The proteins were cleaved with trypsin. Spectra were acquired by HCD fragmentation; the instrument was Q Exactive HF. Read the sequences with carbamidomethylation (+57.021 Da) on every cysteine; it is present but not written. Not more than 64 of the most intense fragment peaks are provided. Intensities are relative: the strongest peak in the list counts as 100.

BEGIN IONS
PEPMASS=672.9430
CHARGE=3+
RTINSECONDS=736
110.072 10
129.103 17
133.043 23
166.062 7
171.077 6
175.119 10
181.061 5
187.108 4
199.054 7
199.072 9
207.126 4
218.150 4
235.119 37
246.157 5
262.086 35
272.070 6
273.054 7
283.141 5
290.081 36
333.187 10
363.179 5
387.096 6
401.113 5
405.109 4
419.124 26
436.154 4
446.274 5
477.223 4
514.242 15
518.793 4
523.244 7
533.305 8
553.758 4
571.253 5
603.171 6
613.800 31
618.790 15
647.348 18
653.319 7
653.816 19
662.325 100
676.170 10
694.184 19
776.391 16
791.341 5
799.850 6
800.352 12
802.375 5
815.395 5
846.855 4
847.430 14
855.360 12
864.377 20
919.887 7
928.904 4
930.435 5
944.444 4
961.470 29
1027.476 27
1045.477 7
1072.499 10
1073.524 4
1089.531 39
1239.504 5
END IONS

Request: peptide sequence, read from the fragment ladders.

Taking the precursor at m/z 672.9430 with its charge of 3+, we get a neutral mass of 2015.807 Da.

y ladder as read from the C-terminus, with water plus a proton (19.018) as the base:
y1 175.119: +156.101 = R
y2 246.157: +71.038 = A
y3 333.187: +87.030 = S
y4 446.274: +113.087 = L/I
y5 533.305: +87.031 = S
y6 647.348: +114.043 = N
y7 776.391: +129.043 = E
y8 847.430: +71.039 = A
y9 961.470: +114.040 = N
y10 1089.531: +128.061 = Q
From the last y ion to the whole peptide (MH+): 927.28 = residues left unassigned

b series, N-terminal residue first, counted from a proton (1.007):
b2 290.081: +289.074 = a gap that fits C(+57.02) + E (order open)
b3 419.124: +129.043 = E
b5 694.184: +275.060 = a gap that fits C(+57.02) + D (order open)

The complement of y 1089.531 lies 234.11 from b 694.184: a gap that fits A + Y, or F + S, or H + P (order open)

These singly charged ions give only part of the sequence: [gap 289.074]E[gap 275.060][gap 234.11]QNAENSLSAR. I and L are not distinguished.

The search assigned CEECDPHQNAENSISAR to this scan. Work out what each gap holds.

Gap 289.074 -> C[Carbamidomethyl]E (289.073)
Gap 275.060 -> C[Carbamidomethyl]D (275.058)
Gap 234.11 -> PH (234.112)
Peptide mass: 2015.806 Da (calculated).

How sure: firm, 99%
Ions assigned:
662.325	y12++
1089.531	y10
235.119	int PH
290.081	b2
262.086	a2
613.800	y11++
961.470	y9
419.124	b3
133.043	a1
864.377	y15++
694.184	b5
653.816	y12-NH3++
647.348	y6
776.391	y7
847.430	y8
800.352	y14++ isotope
333.187	y3
676.170	b5-H2O
175.119	y1
1072.499	y10-NH3
110.072	immonium H
533.305	y5
653.319	y12-H2O++
919.887	y16-H2O++
799.850	y14++
387.096	int ECD-H2O
272.070	b2-H2O
363.179	int PHQ
246.157	y2
401.113	b3-H2O
791.341	y14-NH3++
446.274	y4
928.904	y16++
405.109	int ECD
944.444	y9-NH3
207.126	int PH-CO
477.223	int PHQN